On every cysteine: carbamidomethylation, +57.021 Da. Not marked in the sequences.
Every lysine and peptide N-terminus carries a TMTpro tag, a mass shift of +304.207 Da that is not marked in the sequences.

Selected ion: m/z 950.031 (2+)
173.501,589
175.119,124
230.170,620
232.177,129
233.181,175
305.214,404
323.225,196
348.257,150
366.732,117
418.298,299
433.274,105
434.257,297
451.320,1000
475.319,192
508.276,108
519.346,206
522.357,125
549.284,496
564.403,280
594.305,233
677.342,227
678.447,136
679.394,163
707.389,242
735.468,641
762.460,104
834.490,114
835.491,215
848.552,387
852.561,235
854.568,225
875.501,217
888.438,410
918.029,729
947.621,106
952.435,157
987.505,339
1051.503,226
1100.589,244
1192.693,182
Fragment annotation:
y1: 451.320
y2: 564.403
y3: 678.447
y4: 735.468
y5: 848.552
y6: 947.621
b1: 434.257
b2: 549.284
b3: 677.342
b5: 952.435
b6: 1051.503
b5-CH4SO: 888.438
b6-CH4SO: 987.505
b7-CH4SO: 1100.589
parent-CH4SO++: 918.029
whole tag: 305.214
Candidate: EDQM[Oxidation]QVIGNLK
Conf.: 99%
Molecular formula: C69[13C]14H141N17[15N]4O26S
Intensity explained: 55%
Bonds covered: 9 of 10
Order taken from the database: M4-Q5

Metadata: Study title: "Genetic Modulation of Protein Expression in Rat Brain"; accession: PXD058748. This one is from Rattus norvegicus. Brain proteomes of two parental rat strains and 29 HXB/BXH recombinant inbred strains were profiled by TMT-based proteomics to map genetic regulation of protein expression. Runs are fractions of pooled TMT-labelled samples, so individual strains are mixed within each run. Protease: trypsin. MS instrument: Orbitrap Fusion | fragmentation: HCD.